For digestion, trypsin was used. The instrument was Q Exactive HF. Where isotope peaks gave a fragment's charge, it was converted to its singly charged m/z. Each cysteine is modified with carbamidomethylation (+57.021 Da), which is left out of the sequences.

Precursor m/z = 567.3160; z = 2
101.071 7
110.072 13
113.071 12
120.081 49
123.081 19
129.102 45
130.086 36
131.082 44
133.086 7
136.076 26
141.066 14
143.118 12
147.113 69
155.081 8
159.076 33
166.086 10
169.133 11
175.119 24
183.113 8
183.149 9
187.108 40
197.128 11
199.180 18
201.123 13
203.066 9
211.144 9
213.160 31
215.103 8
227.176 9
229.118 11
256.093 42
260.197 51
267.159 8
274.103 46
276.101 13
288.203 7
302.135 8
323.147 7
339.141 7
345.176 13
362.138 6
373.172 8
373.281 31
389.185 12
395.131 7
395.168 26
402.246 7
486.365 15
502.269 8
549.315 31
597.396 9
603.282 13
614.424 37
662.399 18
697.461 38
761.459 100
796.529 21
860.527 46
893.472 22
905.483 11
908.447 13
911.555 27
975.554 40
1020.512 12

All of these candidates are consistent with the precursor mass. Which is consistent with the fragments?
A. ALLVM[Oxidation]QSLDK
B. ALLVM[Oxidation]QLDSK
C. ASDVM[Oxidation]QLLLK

ASDVM[Oxidation]QLLLK, choice C.

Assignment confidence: confident
Annotation:
  147.113 y1+
  260.197 y2+
  373.281 y3+
  486.365 y4+
  614.424 y5+
  761.459 y6+
  860.527 y7+
  975.554 y8+
  159.076 b2+
  274.103 b3+
  373.172 b4+
  129.102 y1-H2O+
  130.086 y1-NH3+
  597.396 y5-NH3+
  697.461 y6-CH4SO+
  796.529 y7-CH4SO+
  911.555 y8-CH4SO+
  141.066 b2-H2O+
  256.093 b3-H2O+
  131.082 a2+
  345.176 a4+
  187.108 internal DV-CO
  199.180 internal LL-CO
  203.066 internal SD
  215.103 internal DV
  227.176 internal LL
  276.101 internal M[Oxidation]Q
  302.135 internal SDV
  362.138 internal DVM[Oxidation]
  389.185 internal M[Oxidation]QL
  502.269 internal M[Oxidation]QLL
  101.071 imm(Q)